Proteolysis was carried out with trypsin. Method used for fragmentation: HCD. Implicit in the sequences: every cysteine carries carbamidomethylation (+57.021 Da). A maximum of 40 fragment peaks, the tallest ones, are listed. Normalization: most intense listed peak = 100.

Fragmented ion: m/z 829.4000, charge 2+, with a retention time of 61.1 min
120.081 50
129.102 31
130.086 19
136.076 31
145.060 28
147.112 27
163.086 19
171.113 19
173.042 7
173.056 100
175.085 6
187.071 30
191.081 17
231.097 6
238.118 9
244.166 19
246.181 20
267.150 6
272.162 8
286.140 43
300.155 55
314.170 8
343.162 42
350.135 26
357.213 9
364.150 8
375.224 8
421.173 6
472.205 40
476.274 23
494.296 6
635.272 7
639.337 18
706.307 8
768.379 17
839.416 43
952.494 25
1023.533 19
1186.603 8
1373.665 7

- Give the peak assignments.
  147.112 is y1 +K, 246.181 is y2 +V, 375.224 is y3 +E, 476.274 is y4 +T, 639.337 is y5 +Y, 768.379 is y6 +E, 839.416 is y7 +A, 952.494 is y8 +L, 1023.533 is y9 +A, 1186.603 is y10 +Y, 173.056 is b1 +(carb)-E, 286.140 is b2 +L, 343.162 is b3 +G, 472.205 is b4 +E, 635.272 is b5 +Y, 706.307 is b6 +A, 129.102 is y1-18, 130.086 is y1-17, 357.213 is y3-18, 145.060 is a1, 171.113 is int. LG, 187.071 is int. GE, 231.097 is int. TE, 300.155 is int. LGE, 314.170 is int. LAE, 350.135 is int. GEY, 364.150 is int. EYA, 421.173 is int. GEYA, 136.076 is imm(Y)

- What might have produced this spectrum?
  (carb)-ELGEYALAEYTEVK, very strong

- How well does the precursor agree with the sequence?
  Theoretical m/z = 829.4014, thus error = -1.7 ppm.

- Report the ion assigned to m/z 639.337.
  m/z 639.337 is due to y5, that is, the last 5 residues (YTEVK), charge 1+.

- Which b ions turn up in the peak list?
  b1, b2, b3, b4, b5 and b6.

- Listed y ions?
  y1, y2, y3, y4, y5, y6, y7, y8, y9 and y10.